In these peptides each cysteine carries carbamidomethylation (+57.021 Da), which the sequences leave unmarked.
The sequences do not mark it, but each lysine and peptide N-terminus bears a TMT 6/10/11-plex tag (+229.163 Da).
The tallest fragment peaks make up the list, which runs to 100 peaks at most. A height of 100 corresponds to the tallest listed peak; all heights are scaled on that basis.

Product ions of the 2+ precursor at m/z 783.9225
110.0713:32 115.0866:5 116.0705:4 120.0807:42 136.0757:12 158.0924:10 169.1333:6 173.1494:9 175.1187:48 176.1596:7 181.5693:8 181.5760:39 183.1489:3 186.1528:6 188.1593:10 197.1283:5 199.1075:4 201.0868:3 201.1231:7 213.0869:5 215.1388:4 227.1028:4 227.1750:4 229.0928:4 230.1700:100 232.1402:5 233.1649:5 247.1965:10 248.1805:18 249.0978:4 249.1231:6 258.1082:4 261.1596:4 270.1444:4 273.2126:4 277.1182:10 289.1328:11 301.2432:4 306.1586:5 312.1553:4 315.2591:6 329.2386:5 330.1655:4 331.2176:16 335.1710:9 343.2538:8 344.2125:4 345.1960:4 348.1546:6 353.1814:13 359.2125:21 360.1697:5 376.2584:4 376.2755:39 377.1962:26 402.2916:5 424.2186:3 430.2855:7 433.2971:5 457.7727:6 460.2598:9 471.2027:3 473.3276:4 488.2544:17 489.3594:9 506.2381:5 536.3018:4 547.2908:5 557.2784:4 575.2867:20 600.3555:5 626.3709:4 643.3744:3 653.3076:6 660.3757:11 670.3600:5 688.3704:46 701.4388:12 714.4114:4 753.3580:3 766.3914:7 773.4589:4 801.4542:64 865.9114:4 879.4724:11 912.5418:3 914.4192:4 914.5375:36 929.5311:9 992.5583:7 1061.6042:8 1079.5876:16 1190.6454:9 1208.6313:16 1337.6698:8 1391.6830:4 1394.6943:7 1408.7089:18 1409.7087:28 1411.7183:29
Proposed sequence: EESLLLFEAMR
Match confidence: high
Modifications: only the fixed ones
Calculated monoisotopic mass: 1565.8326 Da
Precursor error: -1.4 ppm
Explained intensity: 56%
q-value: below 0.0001
Protein: Glutamine--tRNA ligase (Qars1, Q8BML9)
Residues: 381-391
Species: Mus musculus
Measured neutral mass: 1565.830 Da
Stretches of unproven order: none
Peak identities: 120.0807 imm. F; 158.0924 y1-NH3; 175.1187 y1; 201.0868 int EA; 201.1231 int SL; 227.1750 int LL; 230.1700 tag ion; 233.1649 int LF-CO; 249.1231 int FE-CO; 261.1596 int LF; 277.1182 int FE; 289.1328 y2-NH3; 306.1586 y2; 312.1553 int ESL-H2O; 330.1655 int ESL; 331.2176 a1; 348.1546 int FEA; 359.2125 b1; 360.1697 y3-NH3; 377.1962 y3; 460.2598 a2; 488.2544 b2; 506.2381 y4; 547.2908 a3; 557.2784 b3-H2O; 575.2867 b3; 653.3076 y5; 660.3757 a4; 670.3600 b4-H2O; 688.3704 b4; 766.3914 y6; 773.4589 a5; 801.4542 b5; 879.4724 y7; 914.5375 b6; 992.5583 y8; 1061.6042 b7; 1079.5876 y9; 1190.6454 b8; 1208.6313 y10

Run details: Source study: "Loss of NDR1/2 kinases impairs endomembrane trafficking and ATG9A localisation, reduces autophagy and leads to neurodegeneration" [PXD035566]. The biological source of the sample is Mus musculus. The study asks how loss of the kinases NDR1 and NDR2 in neurons affects brain proteostasis, endocytosis and autophagy. Hippocampi from five neuron-specific Ndr1/2 double knockout mice and five control littermates at postnatal day 20 were TMT 10-plex labelled and analysed for total proteome and phosphoproteome. Only two runs are deposited: one high-pH fraction of the total proteome acquired with two fragmentation methods. Recorded for this sample: strain: C57BL/6J background; material: hippocampus; time: postnatal day 20; extract: total proteome (phospho-enrichment flow-through), high-pH reversed-phase fraction; tmt mix: 5 control and 5 Ndr1/2 double knockout hippocampi; fraction: high-pH fraction 4. The sample was digested using trypsin. Instrument: Orbitrap Eclipse (fragmentation by HCD).